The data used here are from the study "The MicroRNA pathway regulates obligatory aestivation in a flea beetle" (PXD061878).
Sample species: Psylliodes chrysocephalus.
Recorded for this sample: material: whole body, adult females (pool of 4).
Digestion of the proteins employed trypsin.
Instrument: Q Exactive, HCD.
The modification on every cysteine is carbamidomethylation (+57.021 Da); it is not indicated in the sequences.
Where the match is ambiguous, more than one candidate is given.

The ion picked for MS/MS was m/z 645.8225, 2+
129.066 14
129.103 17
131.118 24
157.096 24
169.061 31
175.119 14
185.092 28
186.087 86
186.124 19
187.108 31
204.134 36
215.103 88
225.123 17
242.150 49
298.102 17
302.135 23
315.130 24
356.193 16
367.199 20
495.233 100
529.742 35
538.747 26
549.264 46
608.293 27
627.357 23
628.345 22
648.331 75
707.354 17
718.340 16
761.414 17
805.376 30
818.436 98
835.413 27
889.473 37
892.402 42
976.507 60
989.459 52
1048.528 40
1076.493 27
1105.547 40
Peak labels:
b2-NH3: 169.061
y1: 175.119
b2: 186.087
internal AGI: 242.150
b3-NH3: 298.102
b3: 315.130
y5: 549.264
y6: 648.331
y7: 761.414
y8: 818.436
y9: 889.473
y10: 976.507
y11: 1105.547
Putative peptide: GQESAGIVTSEGR (90%)
PTMs: none
Molecular formula: C51H87N17O22
Monoisotopic mass: 1289.6212 Da
Backbone bonds with an ion: 8 of 12
From protein: Amidophosphoribosyltransferase (PSYICH_LOCUS7445, A0A9P0G812)
Position in protein: 77-89
Organism: Psylliodes chrysocephalus
Neutral mass: 1289.630 Da
Probably mixed in: VDSPSSSTYYGK, charge 2, m/z 645.80; its peaks: y2 204.134, b2 215.103, b3 302.135, y3 367.199, y6 718.340, y7 805.376, y8 892.402, y9 989.459, y10 1076.493